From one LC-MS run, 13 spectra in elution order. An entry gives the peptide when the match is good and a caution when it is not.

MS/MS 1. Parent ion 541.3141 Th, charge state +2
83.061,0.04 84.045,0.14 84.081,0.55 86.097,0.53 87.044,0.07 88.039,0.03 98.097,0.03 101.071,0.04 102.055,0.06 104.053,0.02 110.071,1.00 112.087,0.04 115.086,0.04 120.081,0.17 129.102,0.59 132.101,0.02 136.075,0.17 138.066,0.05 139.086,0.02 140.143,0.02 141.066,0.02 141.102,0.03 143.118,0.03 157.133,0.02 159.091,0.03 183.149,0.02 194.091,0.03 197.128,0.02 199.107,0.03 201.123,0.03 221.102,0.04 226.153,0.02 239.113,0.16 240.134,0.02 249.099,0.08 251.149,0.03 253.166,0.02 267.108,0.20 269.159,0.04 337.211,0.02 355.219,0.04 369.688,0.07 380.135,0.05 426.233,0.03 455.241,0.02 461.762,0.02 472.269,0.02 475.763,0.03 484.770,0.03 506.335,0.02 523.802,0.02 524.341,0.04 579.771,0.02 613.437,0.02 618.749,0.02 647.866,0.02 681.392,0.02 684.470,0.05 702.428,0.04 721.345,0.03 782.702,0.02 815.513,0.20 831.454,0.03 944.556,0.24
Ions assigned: 132.10 y(1), 613.44 y(5), 684.47 y(6), 815.51 y(7), 944.56 y(8), 267.11 b(2), 369.69 b(6)²⁺, 426.23 b(7)²⁺, 475.76 b(8)²⁺, 249.10 b(2)-H2O, 380.14 b(3)-H2O, 721.35 b(6)-NH3, 239.11 a(2), 472.27 internal MALR, 84.05 Imm-E-H2O, 86.10 Imm-L/I, 102.06 Imm-E, 104.05 Imm-M, 110.07 Imm-H, 112.09 Imm-R-NH3
Top hit: HEMALRIVL
Assignment confidence: 99%
Alternative assignments: none in contention
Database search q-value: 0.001; Protein's organism: Homo sapiens

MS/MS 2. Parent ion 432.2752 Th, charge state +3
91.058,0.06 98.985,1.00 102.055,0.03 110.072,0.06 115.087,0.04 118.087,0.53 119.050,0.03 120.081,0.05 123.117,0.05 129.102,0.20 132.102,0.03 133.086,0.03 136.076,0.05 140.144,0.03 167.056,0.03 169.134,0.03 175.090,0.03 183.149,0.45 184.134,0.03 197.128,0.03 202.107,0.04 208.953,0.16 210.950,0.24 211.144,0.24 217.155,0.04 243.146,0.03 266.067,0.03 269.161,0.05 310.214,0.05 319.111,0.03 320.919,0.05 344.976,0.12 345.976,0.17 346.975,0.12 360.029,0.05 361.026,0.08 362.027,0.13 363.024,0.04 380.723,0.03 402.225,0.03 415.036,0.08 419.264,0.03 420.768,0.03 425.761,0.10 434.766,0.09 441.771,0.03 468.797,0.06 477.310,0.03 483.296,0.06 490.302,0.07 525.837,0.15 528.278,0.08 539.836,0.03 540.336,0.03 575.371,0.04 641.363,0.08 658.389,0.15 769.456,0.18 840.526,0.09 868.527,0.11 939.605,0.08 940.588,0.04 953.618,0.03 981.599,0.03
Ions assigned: 118.09 y(1), 217.16 y(2), 528.28 b(4), 641.36 b(5), 769.46 b(6), 868.53 b(7), 434.77 b(7)²⁺, 483.30 b(8)²⁺, 539.84 b(9)²⁺, 425.76 b(7)-H2O²⁺, 840.53 a(7), 310.21 internal VPL, 102.06 Imm-E, 540.34 b(9)²⁺ M+1
Top hit: RELELKVPLVV
Assignment confidence: 99%
Alternative assignments: none in contention
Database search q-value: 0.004; Protein's organism: Homo sapiens

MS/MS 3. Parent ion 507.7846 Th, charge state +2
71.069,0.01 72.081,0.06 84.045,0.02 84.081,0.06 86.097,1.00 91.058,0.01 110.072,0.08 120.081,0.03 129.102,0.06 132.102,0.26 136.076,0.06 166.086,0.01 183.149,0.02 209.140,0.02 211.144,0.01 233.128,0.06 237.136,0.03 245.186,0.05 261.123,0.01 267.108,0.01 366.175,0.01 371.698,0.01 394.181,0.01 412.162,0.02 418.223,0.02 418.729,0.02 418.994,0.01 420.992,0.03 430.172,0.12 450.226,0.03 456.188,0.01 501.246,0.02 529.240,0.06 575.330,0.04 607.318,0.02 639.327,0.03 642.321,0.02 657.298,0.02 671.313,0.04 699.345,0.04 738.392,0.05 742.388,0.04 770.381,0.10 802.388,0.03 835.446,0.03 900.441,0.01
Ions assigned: 132.10 y(1), 245.19 y(2), 430.17 b(3), 529.24 b(4), 642.32 b(5), 699.35 b(6), 770.38 b(7), 412.16 b(3)-H2O, 501.25 a(4), 742.39 a(7), 209.14 internal HV-CO, 237.14 internal HV, 267.11 internal EH, 366.18 internal EHV, 72.08 Imm-V, 84.05 Imm-E-H2O, 86.10 Imm-L/I, 110.07 Imm-H, 136.08 Imm-Y
Top hit: YEHVLGALL
Assignment confidence: 95%
Alternative assignments: none in contention
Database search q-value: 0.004; Protein's organism: Homo sapiens

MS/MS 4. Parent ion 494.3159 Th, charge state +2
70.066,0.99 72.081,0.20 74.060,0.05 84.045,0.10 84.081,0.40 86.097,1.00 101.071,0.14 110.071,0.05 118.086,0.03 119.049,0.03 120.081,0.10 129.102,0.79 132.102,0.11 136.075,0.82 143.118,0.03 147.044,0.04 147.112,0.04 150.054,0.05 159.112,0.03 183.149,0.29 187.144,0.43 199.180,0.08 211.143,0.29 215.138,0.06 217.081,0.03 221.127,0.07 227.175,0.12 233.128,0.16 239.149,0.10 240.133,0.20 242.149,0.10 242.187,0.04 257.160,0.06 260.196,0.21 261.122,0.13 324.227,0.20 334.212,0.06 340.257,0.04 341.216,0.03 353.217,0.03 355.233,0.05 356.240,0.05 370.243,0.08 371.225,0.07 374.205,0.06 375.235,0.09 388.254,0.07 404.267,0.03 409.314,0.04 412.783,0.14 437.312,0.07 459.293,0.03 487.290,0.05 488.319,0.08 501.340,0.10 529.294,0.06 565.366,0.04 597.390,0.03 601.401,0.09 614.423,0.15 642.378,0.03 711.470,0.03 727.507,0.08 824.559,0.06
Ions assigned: 132.10 y(1), 260.20 y(2), 388.25 y(3), 501.34 y(4), 614.42 y(5), 727.51 y(6), 824.56 y(7), 412.78 y(7)²⁺, 261.12 b(2), 374.21 b(3), 487.29 b(4), 242.19 y(2)-H2O, 370.24 y(3)-H2O, 371.23 y(3)-NH3, 597.39 y(5)-NH3, 404.27 y(7)-NH3²⁺, 233.13 a(2), 459.29 a(4), 183.15 internal PL-CO, 199.18 internal LL-CO, 211.14 internal PL, 227.18 internal LL, 242.15 internal LQ, 257.16 internal QK, 324.23 internal PLL, 340.26 internal LLL, 355.23 internal LLQ, 437.31 internal PLLL, 565.37 internal PLLLQ, 70.07 Imm-P, 84.05 Imm-Q-NH3, 84.08 Imm-K-NH3, 86.10 Imm-L/I, 101.07 Imm-Q, 136.08 Imm-Y
Top hit: YPLLLQKI
Assignment confidence: 99%
Alternative assignments: none in contention
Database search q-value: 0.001; Protein's organism: Homo sapiens

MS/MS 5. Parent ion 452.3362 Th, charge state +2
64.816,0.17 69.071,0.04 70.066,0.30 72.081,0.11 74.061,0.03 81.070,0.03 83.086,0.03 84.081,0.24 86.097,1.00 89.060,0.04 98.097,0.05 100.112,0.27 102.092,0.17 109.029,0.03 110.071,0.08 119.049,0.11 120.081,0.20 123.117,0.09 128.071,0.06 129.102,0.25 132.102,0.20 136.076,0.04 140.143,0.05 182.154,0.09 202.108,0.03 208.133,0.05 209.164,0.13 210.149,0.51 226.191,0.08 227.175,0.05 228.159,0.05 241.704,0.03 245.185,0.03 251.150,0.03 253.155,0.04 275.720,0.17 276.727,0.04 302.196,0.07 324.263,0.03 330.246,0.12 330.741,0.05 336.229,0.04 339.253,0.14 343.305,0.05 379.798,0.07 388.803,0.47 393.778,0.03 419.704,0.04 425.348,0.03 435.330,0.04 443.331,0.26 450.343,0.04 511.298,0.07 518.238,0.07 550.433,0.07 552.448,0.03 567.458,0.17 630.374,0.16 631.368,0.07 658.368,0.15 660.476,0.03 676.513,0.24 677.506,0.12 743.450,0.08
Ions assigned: no ion series assigned
Top hit: unidentified

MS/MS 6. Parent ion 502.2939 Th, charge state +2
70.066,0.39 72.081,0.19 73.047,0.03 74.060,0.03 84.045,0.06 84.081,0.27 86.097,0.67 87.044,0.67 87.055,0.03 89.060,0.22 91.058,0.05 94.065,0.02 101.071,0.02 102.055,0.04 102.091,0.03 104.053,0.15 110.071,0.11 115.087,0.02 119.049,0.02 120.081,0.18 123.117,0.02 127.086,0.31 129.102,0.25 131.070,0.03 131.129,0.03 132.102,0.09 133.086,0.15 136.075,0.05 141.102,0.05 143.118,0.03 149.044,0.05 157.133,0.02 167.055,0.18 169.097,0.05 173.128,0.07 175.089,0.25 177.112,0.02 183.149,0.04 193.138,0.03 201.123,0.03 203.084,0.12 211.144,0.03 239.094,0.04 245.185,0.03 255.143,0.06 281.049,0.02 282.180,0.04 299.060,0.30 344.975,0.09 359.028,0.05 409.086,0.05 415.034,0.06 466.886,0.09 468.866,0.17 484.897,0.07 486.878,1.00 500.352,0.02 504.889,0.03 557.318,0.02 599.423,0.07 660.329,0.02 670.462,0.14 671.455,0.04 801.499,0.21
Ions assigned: 132.10 y(1), 245.19 y(2), 500.35 y(4), 599.42 y(5), 670.46 y(6), 801.50 y(7), 203.08 b(2), 660.33 b(6), 175.09 a(2), 72.08 Imm-V, 86.10 Imm-L/I, 104.05 Imm-M
Top hit: AMMAVRVLL
Assignment confidence: 99%
Alternative assignments: none in contention
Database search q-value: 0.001; Protein's organism: Homo sapiens

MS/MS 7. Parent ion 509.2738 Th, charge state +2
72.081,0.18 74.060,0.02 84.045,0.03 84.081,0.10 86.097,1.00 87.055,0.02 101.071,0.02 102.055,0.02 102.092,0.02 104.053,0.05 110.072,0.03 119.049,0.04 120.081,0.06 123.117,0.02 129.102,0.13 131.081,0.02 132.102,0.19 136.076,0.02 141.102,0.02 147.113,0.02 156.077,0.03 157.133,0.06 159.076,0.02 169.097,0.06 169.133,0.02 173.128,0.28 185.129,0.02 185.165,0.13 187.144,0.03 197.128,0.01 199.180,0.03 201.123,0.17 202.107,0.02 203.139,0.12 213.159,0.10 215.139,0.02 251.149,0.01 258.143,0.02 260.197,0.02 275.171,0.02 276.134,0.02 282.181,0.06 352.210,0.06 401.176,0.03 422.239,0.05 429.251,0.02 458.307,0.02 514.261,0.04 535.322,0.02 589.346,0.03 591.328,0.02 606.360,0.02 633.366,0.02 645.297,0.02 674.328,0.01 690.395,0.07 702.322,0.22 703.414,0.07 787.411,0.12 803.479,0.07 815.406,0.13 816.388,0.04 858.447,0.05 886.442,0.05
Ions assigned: 132.10 y(1), 203.14 y(2), 401.18 b(3), 514.26 b(4), 645.30 b(5), 702.32 b(6), 815.41 b(7), 886.44 b(8), 185.13 y(2)-H2O, 674.33 a(6), 787.41 a(7), 858.45 a(8), 84.05 Imm-E-H2O, 86.10 Imm-L/I, 102.06 Imm-E, 104.05 Imm-M
Top hit: REDLMGLAI
Assignment confidence: 99%
Alternative assignments: none in contention
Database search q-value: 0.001

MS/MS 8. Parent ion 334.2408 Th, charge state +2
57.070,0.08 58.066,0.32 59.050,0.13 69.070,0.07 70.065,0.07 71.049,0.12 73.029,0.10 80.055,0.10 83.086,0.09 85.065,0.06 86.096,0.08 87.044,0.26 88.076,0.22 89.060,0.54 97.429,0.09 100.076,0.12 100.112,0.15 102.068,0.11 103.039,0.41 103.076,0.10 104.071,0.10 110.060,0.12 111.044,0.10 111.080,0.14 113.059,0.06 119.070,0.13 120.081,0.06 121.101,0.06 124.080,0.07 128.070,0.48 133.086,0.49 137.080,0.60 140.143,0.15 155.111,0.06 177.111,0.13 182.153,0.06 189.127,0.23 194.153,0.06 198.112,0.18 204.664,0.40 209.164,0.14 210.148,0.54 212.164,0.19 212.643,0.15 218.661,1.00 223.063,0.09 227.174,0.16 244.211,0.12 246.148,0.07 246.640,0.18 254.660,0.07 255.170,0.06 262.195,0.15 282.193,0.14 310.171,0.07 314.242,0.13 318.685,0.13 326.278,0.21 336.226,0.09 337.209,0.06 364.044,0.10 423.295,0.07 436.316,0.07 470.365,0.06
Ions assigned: no ion series assigned
Top hit: unidentified

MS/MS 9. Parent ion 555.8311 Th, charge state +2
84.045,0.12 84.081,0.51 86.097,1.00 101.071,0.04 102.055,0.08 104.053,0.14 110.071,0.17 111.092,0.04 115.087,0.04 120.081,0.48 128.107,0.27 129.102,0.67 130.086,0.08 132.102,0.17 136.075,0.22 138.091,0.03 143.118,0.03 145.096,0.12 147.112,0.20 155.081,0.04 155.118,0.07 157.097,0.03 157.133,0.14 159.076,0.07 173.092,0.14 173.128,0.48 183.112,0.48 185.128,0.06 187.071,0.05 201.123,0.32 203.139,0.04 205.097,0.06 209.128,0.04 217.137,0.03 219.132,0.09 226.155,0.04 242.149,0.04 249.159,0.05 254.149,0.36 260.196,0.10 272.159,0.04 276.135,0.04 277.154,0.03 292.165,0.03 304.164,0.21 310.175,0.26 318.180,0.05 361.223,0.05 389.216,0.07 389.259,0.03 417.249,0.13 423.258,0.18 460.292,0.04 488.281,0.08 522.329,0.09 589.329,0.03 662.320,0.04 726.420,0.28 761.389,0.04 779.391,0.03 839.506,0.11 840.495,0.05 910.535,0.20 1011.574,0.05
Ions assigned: 147.11 y(1), 310.18 y(2), 423.26 y(3), 522.33 y(4), 726.42 y(6), 839.51 y(7), 910.54 y(8), 1011.57 y(9), 201.12 b(2), 272.16 b(3), 589.33 b(6), 129.10 y(1)-H2O, 130.09 y(1)-NH3, 292.17 y(2)-H2O, 183.11 b(2)-H2O, 254.15 b(3)-H2O, 173.13 a(2), 145.10 internal TA-CO, 155.08 internal TA-H2O, 157.13 internal AL-CO, 173.09 internal TA, 185.13 internal AL, 205.10 internal GF, 242.15 internal ALG, 249.16 internal LY-CO, 277.15 internal LY, 304.16 internal GFV, 318.18 internal LGF, 389.22 internal ALGF, 417.25 internal LGFV, 84.08 Imm-K-NH3, 86.10 Imm-L/I, 120.08 Imm-F, 136.08 Imm-Y
Top hit: VTALGFVLYK
Assignment confidence: 99%
Alternative assignments: none in contention
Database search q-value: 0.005; Protein's organism: Homo sapiens

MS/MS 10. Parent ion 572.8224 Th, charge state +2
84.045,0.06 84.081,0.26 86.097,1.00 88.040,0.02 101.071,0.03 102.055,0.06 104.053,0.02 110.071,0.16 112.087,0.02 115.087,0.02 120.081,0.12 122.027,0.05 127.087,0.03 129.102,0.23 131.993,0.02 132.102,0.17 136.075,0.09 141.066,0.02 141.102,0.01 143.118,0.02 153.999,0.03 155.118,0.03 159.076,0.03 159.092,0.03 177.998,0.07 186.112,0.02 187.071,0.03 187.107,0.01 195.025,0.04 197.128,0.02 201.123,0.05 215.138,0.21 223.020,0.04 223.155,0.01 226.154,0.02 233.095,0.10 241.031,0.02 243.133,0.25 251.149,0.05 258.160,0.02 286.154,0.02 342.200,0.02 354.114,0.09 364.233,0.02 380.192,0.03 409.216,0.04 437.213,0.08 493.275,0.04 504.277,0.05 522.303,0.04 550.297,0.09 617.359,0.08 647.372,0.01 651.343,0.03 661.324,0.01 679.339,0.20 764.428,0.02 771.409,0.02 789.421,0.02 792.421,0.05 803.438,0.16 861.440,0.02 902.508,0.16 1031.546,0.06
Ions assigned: 132.10 y(1), 504.28 y(4), 617.36 y(5), 803.44 y(6), 902.51 y(7), 1031.55 y(8), 243.13 b(2), 342.20 b(3), 215.14 a(2), 258.16 internal VW-CO, 286.15 internal VW, 84.05 Imm-E-H2O, 86.10 Imm-L/I, 88.04 Imm-D, 102.06 Imm-E, 112.09 Imm-R-NH3, 159.09 Imm-W
Top hit: IEVWLRTDL
Assignment confidence: 99%
Alternative assignments: none in contention
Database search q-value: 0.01; Protein's organism: Homo sapiens

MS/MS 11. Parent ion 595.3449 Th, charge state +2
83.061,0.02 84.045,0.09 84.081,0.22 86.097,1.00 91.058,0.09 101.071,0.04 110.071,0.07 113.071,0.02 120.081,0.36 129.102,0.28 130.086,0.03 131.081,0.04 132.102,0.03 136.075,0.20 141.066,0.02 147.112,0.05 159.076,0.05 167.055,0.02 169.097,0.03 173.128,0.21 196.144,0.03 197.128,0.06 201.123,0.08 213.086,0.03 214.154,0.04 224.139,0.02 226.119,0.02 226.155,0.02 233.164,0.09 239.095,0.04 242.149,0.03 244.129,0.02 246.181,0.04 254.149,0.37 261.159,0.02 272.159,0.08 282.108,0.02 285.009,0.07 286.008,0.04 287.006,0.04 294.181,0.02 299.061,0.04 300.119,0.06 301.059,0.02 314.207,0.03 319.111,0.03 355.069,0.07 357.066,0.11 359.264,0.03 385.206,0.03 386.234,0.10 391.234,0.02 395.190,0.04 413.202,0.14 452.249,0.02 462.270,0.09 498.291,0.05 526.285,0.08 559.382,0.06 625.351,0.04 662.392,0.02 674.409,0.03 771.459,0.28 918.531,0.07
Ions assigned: 147.11 y(1), 246.18 y(2), 359.26 y(3), 559.38 y(5), 674.41 y(6), 771.46 y(7), 386.23 y(7)²⁺, 918.53 y(8), 159.08 b(2), 272.16 b(3), 129.10 y(1)-H2O, 130.09 y(1)-NH3, 141.07 b(2)-H2O, 254.15 b(3)-H2O, 131.08 a(2), 173.13 internal SL-CO, 201.12 internal SL, 213.09 internal PD, 233.16 internal LF-CO, 261.16 internal LF, 282.11 internal PDS-H2O, 300.12 internal PDS, 314.21 internal SLI, 413.20 internal PDSL, 526.29 internal PDSLI, 625.35 internal PDSLIV, 84.08 Imm-K-NH3, 86.10 Imm-L/I, 120.08 Imm-F
Top hit: ASLFPDSLIVK
Assignment confidence: 99%
Alternative assignments: none in contention
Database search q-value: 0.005; Protein's organism: Homo sapiens

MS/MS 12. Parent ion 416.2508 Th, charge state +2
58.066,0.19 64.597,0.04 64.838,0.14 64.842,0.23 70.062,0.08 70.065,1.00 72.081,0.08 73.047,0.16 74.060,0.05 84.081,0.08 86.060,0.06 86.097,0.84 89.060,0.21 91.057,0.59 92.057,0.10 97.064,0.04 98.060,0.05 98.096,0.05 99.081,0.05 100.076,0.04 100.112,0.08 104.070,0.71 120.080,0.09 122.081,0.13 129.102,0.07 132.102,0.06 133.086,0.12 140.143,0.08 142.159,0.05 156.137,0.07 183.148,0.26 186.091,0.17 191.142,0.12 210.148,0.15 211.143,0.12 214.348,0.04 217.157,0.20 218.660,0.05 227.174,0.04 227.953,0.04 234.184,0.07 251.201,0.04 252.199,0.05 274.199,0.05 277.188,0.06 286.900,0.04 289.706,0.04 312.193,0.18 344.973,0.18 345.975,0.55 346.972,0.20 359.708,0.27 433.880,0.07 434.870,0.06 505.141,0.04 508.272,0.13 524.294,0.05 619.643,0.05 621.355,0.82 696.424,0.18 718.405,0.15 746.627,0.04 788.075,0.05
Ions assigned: no ion series assigned
Top hit: none found

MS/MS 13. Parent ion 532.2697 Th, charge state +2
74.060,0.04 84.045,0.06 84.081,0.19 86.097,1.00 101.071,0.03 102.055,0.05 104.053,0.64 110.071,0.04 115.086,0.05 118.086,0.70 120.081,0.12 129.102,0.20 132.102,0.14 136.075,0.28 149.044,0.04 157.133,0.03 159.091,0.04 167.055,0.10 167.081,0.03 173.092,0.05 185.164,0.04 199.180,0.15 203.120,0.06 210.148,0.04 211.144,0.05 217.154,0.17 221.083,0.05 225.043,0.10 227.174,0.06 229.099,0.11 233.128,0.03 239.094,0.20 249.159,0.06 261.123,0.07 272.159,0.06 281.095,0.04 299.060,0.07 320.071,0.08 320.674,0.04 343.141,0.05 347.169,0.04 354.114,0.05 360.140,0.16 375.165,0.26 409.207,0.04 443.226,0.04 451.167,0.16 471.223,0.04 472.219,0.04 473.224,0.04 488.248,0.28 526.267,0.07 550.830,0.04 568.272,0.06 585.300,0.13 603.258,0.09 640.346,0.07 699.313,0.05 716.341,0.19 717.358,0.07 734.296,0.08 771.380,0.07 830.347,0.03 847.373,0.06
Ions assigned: 118.09 y(1), 217.15 y(2), 211.14 b(2), 488.25 b(4), 585.30 b(5), 716.34 b(6), 847.37 b(7), 471.22 b(4)-NH3, 568.27 b(5)-NH3, 699.31 b(6)-NH3, 830.35 b(7)-NH3, 229.10 internal PM, 233.13 internal PY-CO, 261.12 internal PY, 343.14 internal NPM, 360.14 internal PMM, 375.17 internal PYN, 472.22 internal PYNP, 603.26 internal PYNPM, 734.30 internal PYNPMM, 86.10 Imm-L/I, 104.05 Imm-M, 136.08 Imm-Y
Top hit: LPYNPMMVV
Assignment confidence: 99%
Alternative assignments: none in contention
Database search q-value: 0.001; Protein's organism: Homo sapiens

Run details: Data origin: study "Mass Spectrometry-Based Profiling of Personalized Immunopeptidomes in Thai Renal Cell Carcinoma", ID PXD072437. The specimen is from Homo sapiens. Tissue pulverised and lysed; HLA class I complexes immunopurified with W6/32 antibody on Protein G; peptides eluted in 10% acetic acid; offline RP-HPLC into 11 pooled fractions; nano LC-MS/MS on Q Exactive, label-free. Conditions of this sample: material: kidney tumour tissue; clinical group: renal cell carcinoma; extract: HLA class I immunopeptides (W6/32 immunoprecipitation); fraction: 7. Protease treatment was omitted before the peptides were measured. Instrument | Q Exactive HF.